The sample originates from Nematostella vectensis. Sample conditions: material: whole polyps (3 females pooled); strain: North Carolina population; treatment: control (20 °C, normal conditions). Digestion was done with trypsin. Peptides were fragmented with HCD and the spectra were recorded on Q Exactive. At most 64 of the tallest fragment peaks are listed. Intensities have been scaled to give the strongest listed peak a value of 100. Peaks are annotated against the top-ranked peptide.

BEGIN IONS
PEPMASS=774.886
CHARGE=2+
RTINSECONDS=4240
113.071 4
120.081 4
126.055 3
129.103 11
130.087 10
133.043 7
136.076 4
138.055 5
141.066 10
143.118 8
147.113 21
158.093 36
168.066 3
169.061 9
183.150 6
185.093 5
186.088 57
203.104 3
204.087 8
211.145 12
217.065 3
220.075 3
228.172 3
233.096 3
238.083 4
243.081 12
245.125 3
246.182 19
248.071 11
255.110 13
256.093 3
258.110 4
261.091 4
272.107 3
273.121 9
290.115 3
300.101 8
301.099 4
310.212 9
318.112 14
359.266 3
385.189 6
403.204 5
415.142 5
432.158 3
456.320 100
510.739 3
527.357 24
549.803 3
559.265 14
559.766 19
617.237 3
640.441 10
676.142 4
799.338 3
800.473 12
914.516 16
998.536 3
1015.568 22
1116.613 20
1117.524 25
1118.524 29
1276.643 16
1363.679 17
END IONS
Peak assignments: 129.103 y1-18, 130.087 y1-17, 133.043 Imm-C(cam), 147.113 y1, 158.093 a2, 169.061 b2-17, 183.150 internal PL-28, 185.093 internal TT-18, 186.088 b2, 203.104 internal TT, 211.145 internal PL, 220.075 internal SC(+57.02)-28, 228.172 y2-18, 245.125 a3, 246.182 y2, 248.071 internal SC(+57.02), 255.110 b3-18, 256.093 b3-17, 273.121 b3, 310.212 internal PLV, 359.266 y3, 415.142 b4-18, 456.320 y4, 527.357 y5, 549.803 y10-18^2, 617.237 b6-18, 640.441 y6, 800.473 y7, 914.516 y8, 998.536 y9-17, 1015.568 y9, 1116.613 y10, 1276.643 y11, 1363.679 y12
Rank 1: NASC(+57.02)TTNC(+57.02)LAPLVK
Estimated probability: 0.99
Calculated mass: 1547.7436 Da
Intensity explained: 69%
Bonds covered: 12 of 13
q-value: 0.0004
Source protein: Glyceraldehyde-3-phosphate dehydrogenase (NEMVEDRAFT_v1g243086, A7S5Y2)
Location: 147-160
Specificity: one end was not made by the enzyme